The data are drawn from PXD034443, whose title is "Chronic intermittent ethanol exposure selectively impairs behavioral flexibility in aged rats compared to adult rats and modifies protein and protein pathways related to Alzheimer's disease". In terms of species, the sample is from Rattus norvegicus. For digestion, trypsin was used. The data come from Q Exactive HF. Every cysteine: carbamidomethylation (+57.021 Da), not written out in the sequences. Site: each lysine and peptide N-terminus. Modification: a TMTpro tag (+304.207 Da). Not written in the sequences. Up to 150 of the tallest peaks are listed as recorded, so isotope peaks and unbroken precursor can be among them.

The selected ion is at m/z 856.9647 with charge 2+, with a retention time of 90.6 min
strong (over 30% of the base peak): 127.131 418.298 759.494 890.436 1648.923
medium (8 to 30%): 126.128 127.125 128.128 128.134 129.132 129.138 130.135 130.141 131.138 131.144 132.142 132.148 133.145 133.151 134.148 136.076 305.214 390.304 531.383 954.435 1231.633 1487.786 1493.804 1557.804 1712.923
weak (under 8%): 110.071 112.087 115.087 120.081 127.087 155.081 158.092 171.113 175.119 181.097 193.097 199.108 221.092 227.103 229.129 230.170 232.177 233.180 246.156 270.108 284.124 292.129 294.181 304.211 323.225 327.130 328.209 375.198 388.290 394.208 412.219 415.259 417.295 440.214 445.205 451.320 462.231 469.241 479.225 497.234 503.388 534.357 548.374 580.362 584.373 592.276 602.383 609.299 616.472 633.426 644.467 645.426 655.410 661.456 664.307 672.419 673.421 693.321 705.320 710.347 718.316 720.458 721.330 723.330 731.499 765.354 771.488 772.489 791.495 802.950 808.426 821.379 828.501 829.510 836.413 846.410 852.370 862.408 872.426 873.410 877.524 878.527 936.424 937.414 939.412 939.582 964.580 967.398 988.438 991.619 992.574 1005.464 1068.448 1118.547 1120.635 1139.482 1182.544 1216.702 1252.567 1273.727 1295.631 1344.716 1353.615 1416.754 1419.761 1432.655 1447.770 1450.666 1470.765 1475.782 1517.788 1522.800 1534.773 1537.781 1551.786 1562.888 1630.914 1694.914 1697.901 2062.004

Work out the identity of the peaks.
175.119 is y1 +R, 246.156 is y2 +A, 375.198 is y3 +E, 462.231 is y4 +S, 609.299 is y5 +F, 710.347 is y6 +T, 954.435 is y8 +PM(+15.99), 1182.544 is y10 +LD, 1295.631 is y11 +I, 418.298 is b1 +I, 531.383 is b2 +I, 644.467 is b3 +L, 759.494 is b4 +D, 158.092 is y1-17, 229.129 is y2-17, 445.205 is y4-17, 592.276 is y5-17, 693.321 is y6-17, 890.436 is y8-64, 936.424 is y8-18, 937.414 is y8-17, 1005.464 is y9-64, 1118.547 is y10-64, 1231.633 is y11-64, 939.582 is b6-64, 390.304 is a1, 503.388 is a2, 616.472 is a3, 731.499 is a4, 1712.923 is p, 112.087 is R-17 immonium, 120.081 is F immonium, 305.214 is cleaved tag, 126.128 is tag reporter, 127.125 is tag reporter, 127.131 is tag reporter, 128.128 is tag reporter, 128.134 is tag reporter, 129.132 is tag reporter, 129.138 is tag reporter, 130.135 is tag reporter, 130.141 is tag reporter, 131.138 is tag reporter, 131.144 is tag reporter, 132.142 is tag reporter, 132.148 is tag reporter, 133.145 is tag reporter, 133.151 is tag reporter, 134.148 is tag reporter

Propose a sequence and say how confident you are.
{"IILDPM(+15.99)TFSEAR": "99%"}

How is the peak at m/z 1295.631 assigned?
At m/z 1295.631: y11, corresponding to the last 11 residues (ILDPMTFSEAR), charge 1+.

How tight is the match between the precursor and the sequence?
Theory gives m/z 856.9643; the error is then +0.5 ppm.